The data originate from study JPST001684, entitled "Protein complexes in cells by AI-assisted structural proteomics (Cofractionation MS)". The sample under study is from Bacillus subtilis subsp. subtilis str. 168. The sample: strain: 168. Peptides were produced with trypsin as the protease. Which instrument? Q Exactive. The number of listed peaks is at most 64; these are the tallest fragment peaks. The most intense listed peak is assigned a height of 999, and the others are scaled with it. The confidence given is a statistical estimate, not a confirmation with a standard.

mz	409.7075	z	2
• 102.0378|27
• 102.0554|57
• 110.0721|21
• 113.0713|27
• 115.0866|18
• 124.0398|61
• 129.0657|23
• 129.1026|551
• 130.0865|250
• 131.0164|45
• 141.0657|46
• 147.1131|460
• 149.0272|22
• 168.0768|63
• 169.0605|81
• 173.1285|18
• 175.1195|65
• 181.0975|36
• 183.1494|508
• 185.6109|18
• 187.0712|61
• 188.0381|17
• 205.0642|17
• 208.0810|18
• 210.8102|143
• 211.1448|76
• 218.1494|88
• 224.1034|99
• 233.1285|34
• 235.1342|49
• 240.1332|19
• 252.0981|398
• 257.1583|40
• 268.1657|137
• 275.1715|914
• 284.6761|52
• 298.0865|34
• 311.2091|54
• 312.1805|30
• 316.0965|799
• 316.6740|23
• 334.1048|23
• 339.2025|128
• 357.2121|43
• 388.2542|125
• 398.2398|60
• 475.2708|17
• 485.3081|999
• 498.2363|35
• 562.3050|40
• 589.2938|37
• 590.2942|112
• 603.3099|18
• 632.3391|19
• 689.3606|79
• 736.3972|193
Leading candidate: EGM[Oxidation]PIGAK
Assignment confidence: 99%
Close rivals: none
Mods: oxidation on M3 | Calculated mass: 817.4004 Da | Precursor mass error: +0.1 ppm | Intensity explained: 74% | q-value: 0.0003 | Protein match: Large ribosomal subunit protein uL5 (rplE, P12877) | Stretches of unproven order: none
Fragment assignments: 485.3081 (y5); 275.1715 (y3); 316.0965 (b3-H2O); 129.1026 (y1-H2O); 183.1494 (int(PI-CO)); 147.1131 (y1); 130.0865 (y1-NH3); 268.1657 (int(PIG)); 339.2025 (int(PIGA)); 388.2542 (y4); 218.1494 (y2); 169.0605 (b2-H2O); 689.3606 (y7); 211.1448 (int(PI)); 187.0712 (b2); 102.0554 (a1); 284.6761 (y6-CH4SO++); 257.1583 (y3-H2O); 334.1048 (b3); 316.6740 (y6++); 129.0657 (int(GA)); 632.3391 (y6); 205.0642 (int(GM[Oxidation]))